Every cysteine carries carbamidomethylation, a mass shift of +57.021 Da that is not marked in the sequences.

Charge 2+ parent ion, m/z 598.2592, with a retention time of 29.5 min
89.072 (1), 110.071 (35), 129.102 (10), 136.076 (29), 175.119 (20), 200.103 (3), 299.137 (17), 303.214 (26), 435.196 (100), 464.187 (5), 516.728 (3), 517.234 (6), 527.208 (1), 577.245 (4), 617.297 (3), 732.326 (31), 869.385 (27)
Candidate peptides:
1) YYHDEQQGR (99%)
Mods: none | Precursor error: -1.3 ppm | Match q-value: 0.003 | Protein: (S)-ureidoglycine aminohydrolase cupin domain-containing protein (PP_2742, Q88JA7) | Taxon: Pseudomonas putida | Measured neutral mass: 1194.504 Da
Fragment assignments: imm H 110.07, imm Y 136.08, y1 175.12, a2 299.14, y7^2 435.20, y8^2 516.73, y5 617.30, y6 732.33, y7 869.39

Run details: Sampled organism(s): Pseudomonas putida KT2440. Sample conditions: strain: PaW85 (KT2440 isogenic); material: whole cells; genotype: truA deletion; medium: M9 glucose + casamino acids; time: mid-log phase. The sample was digested using trypsin. Run on LTQ Orbitrap XL.